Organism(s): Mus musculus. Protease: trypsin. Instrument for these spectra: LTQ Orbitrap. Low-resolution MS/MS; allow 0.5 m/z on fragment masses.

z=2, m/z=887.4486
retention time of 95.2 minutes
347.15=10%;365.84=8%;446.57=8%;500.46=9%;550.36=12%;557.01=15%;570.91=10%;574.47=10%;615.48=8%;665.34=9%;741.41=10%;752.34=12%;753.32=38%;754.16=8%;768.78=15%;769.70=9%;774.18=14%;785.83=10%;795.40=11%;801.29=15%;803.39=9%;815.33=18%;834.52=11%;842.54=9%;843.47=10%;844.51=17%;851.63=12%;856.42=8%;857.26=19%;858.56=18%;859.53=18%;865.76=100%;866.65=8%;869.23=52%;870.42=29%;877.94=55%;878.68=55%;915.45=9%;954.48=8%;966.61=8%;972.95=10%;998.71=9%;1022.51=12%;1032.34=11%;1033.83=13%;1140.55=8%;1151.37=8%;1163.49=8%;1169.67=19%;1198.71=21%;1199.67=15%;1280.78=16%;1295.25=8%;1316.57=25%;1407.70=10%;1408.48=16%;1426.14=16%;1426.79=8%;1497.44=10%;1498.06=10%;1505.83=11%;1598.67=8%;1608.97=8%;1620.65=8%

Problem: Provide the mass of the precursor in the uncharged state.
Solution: It comes to 1772.883 Da, via (m/z − 1.00728) × 2.

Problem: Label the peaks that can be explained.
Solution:
mz,ion
550.36,y6
665.34,y7
1022.51,y10
1169.67,y11
1316.57,y12
752.34,b6
1408.48,b12
878.68,prec-H2O^2

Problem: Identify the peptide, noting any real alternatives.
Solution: AC[Carbamidomethyl]LIFFDEIDAIGGAR[Label:13C(6)]
Est. probability: 0.99
Also possible: n/a

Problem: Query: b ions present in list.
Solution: b6 and b12.